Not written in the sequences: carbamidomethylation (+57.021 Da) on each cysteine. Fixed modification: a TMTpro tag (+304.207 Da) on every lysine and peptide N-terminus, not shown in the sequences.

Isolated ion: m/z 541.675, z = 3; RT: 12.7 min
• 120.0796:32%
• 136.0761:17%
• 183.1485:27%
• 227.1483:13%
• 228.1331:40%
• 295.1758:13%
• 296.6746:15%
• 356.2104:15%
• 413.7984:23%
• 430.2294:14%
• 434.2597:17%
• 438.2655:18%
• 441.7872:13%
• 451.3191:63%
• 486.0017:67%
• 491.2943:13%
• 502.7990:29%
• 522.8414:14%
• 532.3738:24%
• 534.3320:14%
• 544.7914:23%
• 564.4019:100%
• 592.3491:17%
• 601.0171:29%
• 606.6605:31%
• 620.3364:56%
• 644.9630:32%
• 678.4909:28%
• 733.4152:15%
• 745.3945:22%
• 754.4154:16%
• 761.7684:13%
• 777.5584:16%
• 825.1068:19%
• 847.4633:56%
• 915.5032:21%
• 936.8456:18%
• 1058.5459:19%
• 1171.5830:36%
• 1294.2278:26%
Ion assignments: 451.3191: y(1), 564.4019: y(2), 491.2943: b(1), 620.3364: b(2), 733.4152: b(3), 847.4633: b(4)
Proposed sequence: WEINVIIK
Est. probability: 99%
Lower-ranked matches: n/a
Modifications: only the fixed ones; Chemical formula: C65[13C]14H129N13[15N]4O18; Share of listed intensity explained: 28%; From protein: Intermembrane lipid transfer protein VPS13A (VPS13A, Q96RL7); Position in protein: 1552-1559; Organism: Homo sapiens; Measured neutral mass: 1622.003 Da; Order not shown by the fragments: V5-I6

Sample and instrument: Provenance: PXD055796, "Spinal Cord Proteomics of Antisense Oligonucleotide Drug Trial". The biological source of the sample is Homo sapiens. Sample details: run type: fraction series; material: spinal cord tissue; extract: high-pH reversed-phase peptide fraction; fraction: 24. Peptides were generated by digestion with trypsin. Run on Orbitrap Astral, fragmented with HCD.